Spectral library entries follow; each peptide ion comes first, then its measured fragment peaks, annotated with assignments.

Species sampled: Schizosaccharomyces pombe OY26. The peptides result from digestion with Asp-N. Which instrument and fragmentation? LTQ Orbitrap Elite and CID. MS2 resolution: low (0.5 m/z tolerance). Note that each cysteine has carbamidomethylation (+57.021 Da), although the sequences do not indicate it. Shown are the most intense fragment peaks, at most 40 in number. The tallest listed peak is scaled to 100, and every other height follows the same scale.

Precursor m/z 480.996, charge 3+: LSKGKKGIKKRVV
315.3 8 y5^2
360.2 26
367.0 18
369.0 18
370.0 9
381.0 8
387.0 19
400.3 10 y7^2
401.2 8
408.9 29
410.5 8
414.1 11
414.9 39
420.4 12
422.7 12
423.6 74
432.3 12
437.5 9
439.9 12
440.9 27
442.2 14 b12^3
443.5 61 y12^3
445.0 15
446.6 13
448.2 43
449.7 13
455.1 11
501.3 15 y4
557.1 100 y10^2
558.1 8
601.3 16
612.5 7
621.2 61 y11^2
629.5 10 y5
646.9 9
647.5 9
664.5 36 y12^2
665.2 21
689.4 8
799.5 8 y7
Estimated probability: 99%

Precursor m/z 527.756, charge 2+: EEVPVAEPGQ
187.0 9 y2-NH3
204.1 9 y2
259.1 9 b2
301.1 86 y3
340.2 9 b3-H2O
358.1 14 b3
412.2 23 y4-H2O
430.2 68 y4
440.1 7
451.9 12
455.7 12
470.3 11
489.2 8
491.1 8
495.2 7
499.2 12
500.4 8
501.4 18
554.3 13 b5
566.5 7
577.5 6
584.1 11
590.8 7
597.1 13
598.3 21
607.5 8
616.7 12
617.9 18
625.3 100 b6
626.5 10 b6 isotope
633.3 8
634.3 7
660.3 8
668.1 19
677.4 24
678.1 7
683.1 45
697.4 50 y7
754.3 98 b7
755.3 8 b7 isotope
Estimated probability: 99%

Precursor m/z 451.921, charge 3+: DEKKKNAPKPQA
217.2 6
226.2 7
298.3 7
315.1 16 y3
333.0 7
337.0 7
338.1 5
341.1 13
342.1 5
355.0 6
357.1 5
358.0 6
367.0 5
370.5 5
372.6 15 b6^2
384.4 12
389.9 8
390.6 7
392.4 6
398.9 11 b7-H2O^2
401.9 23
402.6 10
407.8 100 b7^2
410.9 15
413.7 30 y11^3
416.1 8
416.7 24
422.7 15
425.4 10
491.7 9 y9^2
520.6 7
540.3 25 y5
541.4 8 y5 isotope
547.2 6
553.5 7
555.6 35 y10^2
575.8 11
576.6 6
611.5 7
633.0 8 b11^2
Estimated probability: 99%

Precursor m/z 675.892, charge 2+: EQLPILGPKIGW
240.0 15 b2-H2O
258.1 11 b2
262.1 10 y2
283.1 9
325.1 9
353.2 22 b3-H2O
371.2 12 b3
396.2 27
411.2 13
450.2 12 b4-H2O
453.3 14
473.3 8
490.9 40 y9^2
503.3 11 y4
524.4 13
535.3 33
536.3 9
544.2 11
547.6 22 y10^2
563.3 37 b5-H2O
564.5 13 b5-H2O isotope
581.3 13 b5
600.3 32 y5
601.4 11 y5 isotope
639.4 13 y6-H2O
640.4 8
694.5 14 b6
733.3 8 b7-H2O
762.5 9
770.5 100 y7
771.5 35 y7 isotope
787.6 25
809.1 18
841.5 17
842.2 46
894.5 33
980.6 97 y9
981.6 46 y9 isotope
1071.7 11 b10-H2O
1093.6 13 y10
Estimated probability: 99%